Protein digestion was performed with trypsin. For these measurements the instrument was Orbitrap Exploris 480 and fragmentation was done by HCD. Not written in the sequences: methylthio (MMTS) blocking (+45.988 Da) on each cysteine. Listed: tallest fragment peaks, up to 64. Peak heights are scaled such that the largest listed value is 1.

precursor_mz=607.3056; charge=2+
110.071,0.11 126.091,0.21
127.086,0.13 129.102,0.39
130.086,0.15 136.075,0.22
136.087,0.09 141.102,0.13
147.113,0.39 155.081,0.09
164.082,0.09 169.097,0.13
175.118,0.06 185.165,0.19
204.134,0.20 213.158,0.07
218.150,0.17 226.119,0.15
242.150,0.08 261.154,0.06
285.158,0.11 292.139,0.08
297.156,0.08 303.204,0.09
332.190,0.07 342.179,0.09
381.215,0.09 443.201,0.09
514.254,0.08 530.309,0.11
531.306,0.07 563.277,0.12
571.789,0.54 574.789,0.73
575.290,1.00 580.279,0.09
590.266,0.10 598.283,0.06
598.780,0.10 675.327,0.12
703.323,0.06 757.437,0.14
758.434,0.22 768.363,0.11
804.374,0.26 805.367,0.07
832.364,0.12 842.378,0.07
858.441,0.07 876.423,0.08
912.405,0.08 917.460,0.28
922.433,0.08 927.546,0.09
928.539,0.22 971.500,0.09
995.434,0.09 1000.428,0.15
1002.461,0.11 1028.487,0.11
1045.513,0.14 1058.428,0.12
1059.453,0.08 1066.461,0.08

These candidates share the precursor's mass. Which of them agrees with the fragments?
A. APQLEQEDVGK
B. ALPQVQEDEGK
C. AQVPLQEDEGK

Chosen: A (APQLEQEDVGK).

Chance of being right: 0.99
Peak annotations: 147.113 (y1), 204.134 (y2), 303.204 (y3), 675.327 (y6), 804.374 (y7), 917.460 (y8), 1045.513 (y9), 571.789 (y10++), 169.097 (b2), 297.156 (b3), 129.102 (y1-H2O), 130.086 (y1-NH3), 1028.487 (y9-NH3), 514.254 (y9-H2O++), 563.277 (y10-NH3++), 141.102 (a2)